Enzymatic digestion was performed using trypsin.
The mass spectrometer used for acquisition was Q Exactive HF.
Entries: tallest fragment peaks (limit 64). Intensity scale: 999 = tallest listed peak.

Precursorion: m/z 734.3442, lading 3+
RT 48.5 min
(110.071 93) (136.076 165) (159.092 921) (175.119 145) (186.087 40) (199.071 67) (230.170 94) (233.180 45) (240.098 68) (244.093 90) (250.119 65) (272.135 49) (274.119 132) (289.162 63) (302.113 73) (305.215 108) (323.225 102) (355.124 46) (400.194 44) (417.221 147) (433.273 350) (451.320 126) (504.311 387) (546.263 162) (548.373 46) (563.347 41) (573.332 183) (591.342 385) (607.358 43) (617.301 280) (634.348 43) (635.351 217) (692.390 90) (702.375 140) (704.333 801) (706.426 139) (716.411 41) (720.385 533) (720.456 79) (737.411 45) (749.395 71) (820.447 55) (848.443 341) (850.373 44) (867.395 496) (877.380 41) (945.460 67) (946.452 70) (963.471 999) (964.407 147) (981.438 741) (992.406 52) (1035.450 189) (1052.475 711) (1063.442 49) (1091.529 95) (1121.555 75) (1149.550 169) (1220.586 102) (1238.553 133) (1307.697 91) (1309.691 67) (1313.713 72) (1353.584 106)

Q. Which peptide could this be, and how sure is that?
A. [TMTpro]-QASEQN[Deamidated]WANYSAEQNR, very strong

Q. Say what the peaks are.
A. 963.47 = b6 | 159.09 = imm W | 704.33 = y6 | 981.44 = y8 | 1052.48 = y9 | 720.39 = b4 | 867.40 = y7 | 504.31 = b2 | 591.34 = b3 | 433.27 = b1 | 848.44 = b5 | 617.30 = y5 | 1035.45 = y9-NH3 | 573.33 = b3-H2O | 1149.55 = b7 | 136.08 = imm Y | 546.26 = y4 | 417.22 = y3 | 964.41 = y8-NH3 | 175.12 = y1 | 702.38 = b4-H2O | 1238.55 = y10 | 274.12 = int. N[Deamidated]W-CO | 305.22 = tag ion | 1353.58 = y11 | 1220.59 = b8 | 244.09 = int. QN[Deamidated] | 692.39 = a4 | 1121.56 = a7 | 302.11 = int. N[Deamidated]W | 946.45 = b6-NH3 | 945.46 = b6-H2O | 289.16 = y2 | 820.45 = a5 | 272.14 = y2-NH3 | 400.19 = y3-NH3 | 850.37 = y7-NH3 | 563.35 = a3 | 186.09 = int. AN

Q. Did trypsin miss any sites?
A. Zero missed sites.

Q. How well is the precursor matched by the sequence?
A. The m/z should be 734.3441 in theory, so the error is +0.1 ppm.

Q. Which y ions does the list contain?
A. y1, y2, y3, y4, y5, y6, y7, y8, y9, y10 and y11.

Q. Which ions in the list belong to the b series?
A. b1, b2, b3, b4, b5, b6, b7 and b8.